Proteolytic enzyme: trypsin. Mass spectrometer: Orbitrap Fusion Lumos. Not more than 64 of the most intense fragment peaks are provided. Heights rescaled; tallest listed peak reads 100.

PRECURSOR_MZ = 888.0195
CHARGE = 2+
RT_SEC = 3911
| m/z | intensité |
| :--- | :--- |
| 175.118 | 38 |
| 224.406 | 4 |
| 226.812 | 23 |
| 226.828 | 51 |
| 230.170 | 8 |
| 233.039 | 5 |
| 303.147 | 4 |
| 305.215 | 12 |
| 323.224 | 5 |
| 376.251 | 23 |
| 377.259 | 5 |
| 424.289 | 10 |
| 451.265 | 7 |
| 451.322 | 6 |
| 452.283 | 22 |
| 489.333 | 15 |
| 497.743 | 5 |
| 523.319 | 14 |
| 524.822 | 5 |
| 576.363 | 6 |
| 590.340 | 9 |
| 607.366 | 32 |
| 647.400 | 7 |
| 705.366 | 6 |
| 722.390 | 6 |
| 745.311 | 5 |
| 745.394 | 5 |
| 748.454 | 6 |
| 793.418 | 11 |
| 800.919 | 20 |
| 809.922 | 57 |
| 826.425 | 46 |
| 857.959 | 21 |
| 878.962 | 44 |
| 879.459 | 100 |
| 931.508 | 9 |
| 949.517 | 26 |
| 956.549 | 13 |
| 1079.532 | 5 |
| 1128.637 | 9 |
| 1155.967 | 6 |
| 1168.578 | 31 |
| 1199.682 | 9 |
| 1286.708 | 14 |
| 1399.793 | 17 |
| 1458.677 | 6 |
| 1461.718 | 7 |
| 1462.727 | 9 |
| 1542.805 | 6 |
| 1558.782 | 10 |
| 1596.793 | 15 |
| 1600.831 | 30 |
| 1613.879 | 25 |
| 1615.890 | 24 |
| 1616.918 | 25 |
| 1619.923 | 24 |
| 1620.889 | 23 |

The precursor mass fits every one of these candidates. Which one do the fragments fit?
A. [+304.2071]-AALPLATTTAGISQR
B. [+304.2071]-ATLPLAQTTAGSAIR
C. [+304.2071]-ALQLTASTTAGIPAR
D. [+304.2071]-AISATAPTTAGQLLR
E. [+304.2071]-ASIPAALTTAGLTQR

D.

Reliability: very high, 99%
Peaks accounted for:
* 175.118 = y_1
* 305.215 = tag ion
* 376.251 = b_1
* 489.333 = b_2
* 576.363 = b_3
* 647.400 = b_4
* 748.454 = b_5
* 956.549 = y_9
* 1128.637 = y_11
* 1199.682 = y_12
* 1286.708 = y_13
* 1399.793 = y_14
Apparently also in the isolation window: [+304.2071]-FATSDLNDLYRR, 2+, precursor 887.97. Ions: b_2 523.319, y_4 607.366, y_5 722.390, b_5 826.425, y_7 949.517, b_8 1168.578, b_11 1600.831